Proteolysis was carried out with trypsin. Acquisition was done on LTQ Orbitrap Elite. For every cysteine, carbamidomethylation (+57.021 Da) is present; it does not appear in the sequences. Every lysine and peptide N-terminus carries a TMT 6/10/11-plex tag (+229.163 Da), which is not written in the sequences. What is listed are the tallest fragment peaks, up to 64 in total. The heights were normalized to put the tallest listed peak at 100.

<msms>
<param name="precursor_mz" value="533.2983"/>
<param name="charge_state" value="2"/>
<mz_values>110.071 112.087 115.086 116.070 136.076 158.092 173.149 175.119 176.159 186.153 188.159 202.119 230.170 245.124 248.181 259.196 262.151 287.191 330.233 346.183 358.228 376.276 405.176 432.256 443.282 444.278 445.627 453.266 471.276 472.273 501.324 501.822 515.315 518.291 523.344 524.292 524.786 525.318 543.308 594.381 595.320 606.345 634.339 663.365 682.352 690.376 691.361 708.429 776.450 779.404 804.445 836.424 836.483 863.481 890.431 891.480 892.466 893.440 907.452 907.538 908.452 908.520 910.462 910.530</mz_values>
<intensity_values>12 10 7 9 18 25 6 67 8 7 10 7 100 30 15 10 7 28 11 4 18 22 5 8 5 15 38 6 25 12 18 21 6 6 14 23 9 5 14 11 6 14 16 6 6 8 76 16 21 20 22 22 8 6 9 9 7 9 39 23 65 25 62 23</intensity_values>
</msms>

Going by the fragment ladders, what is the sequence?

The 2+ precursor at m/z 533.2983 corresponds to a neutral mass of 1064.582 Da.

Take water plus a proton (19.018) as the start and read the y series from the C-terminus:
y1 175.119: +156.101 = R
y2 262.151: +87.032 = S
y4 432.256: +170.105 = possibly A + V, or G + L/I (order not shown)
y5 595.320: +163.064 = Y
y6 682.352: +87.032 = S
y7 779.404: +97.052 = P
From the final y ion to the whole peptide (MH+): 286.19 = G with the terminal +229.16

b-ion series, N-terminus onward, starting at 1.007 (a proton):
b1 287.191: +286.184 = G with the terminal +229.16
b3 471.276: +184.085 = possibly P + S (order not shown)
b4 634.339: +163.063 = Y
b5 691.361: +57.022 = G
b6 804.445: +113.084 = L/I
b7 891.480: +87.035 = S
The last b ion falls 156.10 short of MH+ minus water, which corresponds to R

The peptide comes out as GPSYGLSR, calculated mass 1064.582 Da. Caveat: nothing in these steps tells L from I.

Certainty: 0.99
What each peak is:
230.170 tag ion
691.361 b5
175.119 y1
245.124 y2-NH3
287.191 b1
471.276 b3
158.092 y1-NH3
524.292 parent-H2O(2+)
804.445 b6
776.450 a6
779.404 y7
136.076 imm(Y)
634.339 b4
606.345 a4
259.196 a1
112.087 imm(R-NH3)
524.786 parent-NH3(2+)
891.480 b7
432.256 y4
262.151 y2
863.481 a7
453.266 b3-H2O
682.352 y6
663.365 a5
595.320 y5
443.282 a3
405.176 int PSYG